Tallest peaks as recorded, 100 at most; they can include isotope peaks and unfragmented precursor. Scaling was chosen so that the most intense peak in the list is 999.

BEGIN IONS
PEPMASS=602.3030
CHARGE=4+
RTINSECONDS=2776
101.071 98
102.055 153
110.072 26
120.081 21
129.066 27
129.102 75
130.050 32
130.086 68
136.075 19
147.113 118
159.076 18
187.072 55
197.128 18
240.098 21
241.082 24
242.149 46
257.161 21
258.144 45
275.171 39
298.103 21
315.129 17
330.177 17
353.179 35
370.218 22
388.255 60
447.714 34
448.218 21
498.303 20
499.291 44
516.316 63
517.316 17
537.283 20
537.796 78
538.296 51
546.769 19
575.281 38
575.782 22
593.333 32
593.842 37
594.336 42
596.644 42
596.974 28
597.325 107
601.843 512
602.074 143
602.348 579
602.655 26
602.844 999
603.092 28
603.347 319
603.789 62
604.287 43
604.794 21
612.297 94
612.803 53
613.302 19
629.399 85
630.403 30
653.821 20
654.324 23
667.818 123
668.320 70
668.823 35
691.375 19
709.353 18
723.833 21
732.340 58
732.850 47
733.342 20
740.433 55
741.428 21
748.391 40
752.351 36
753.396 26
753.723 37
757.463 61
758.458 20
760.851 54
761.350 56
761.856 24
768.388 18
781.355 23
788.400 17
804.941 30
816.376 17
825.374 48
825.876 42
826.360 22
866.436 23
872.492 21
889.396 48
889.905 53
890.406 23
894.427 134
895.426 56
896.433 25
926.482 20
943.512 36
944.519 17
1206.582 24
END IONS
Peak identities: 101.071 [imm Q], 102.055 [imm E], 110.072 [imm H], 129.102 [y1-H2O], 130.086 [y1-NH3], 147.113 [y1], 159.076 [int. TG], 187.072 [int. EG], 242.149 [int. QL], 257.161 [y2-H2O], 258.144 [y2-NH3], 275.171 [y2], 315.129 [int. GQE], 388.255 [y3], 447.714 [b8^2], 448.218 [b8^2 isotope], 498.303 [y4-H2O], 499.291 [y4-NH3], 516.316 [y4], 517.316 [y4 isotope], 546.769 [b10^2], 575.281 [b11^2], 575.782 [b11^2 isotope], 629.399 [y5], 630.403 [y5 isotope], 667.818 [b13^2], 668.320 [b13^2 isotope], 668.823 [b13^2 2nd isotope], 723.833 [b14-NH3^2], 732.340 [b14^2], 740.433 [y6-NH3], 757.463 [y6], 760.851 [b15^2], 761.350 [b15^2 isotope], 761.856 [b15^2 2nd isotope], 781.355 [b7], 816.376 [b16-H2O^2], 825.374 [b16^2], 825.876 [b16^2 isotope], 866.436 [a8], 889.396 [b17^2], 889.905 [b17^2 isotope], 890.406 [b17^2 2nd isotope], 894.427 [b8], 895.426 [b8 isotope], 896.433 [b8 2nd isotope], 926.482 [y8-NH3], 943.512 [y8], 944.519 [y8 isotope], 1206.582 [b12]
Possible identities:
  GCTPHRELPTGGQEGEQLQLQK, probability 99%
Mods: none
Molecular formula: C100H164N32O35S
Precursor mass error: +3.0 ppm
Species: Mus musculus
Precursor neutral mass: 2405.183 Da
Order taken from the database: G1-E7, P9-T10

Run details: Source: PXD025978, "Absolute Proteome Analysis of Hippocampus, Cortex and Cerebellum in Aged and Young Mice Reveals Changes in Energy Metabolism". Organism(s): Mus musculus. The sample: strain: C57BL/10J; extract: SDS lysate, MED FASP LysC and trypsin digest. Cleaved with trypsin. Instrument used: Q Exactive HF. Fragmentation used: HCD.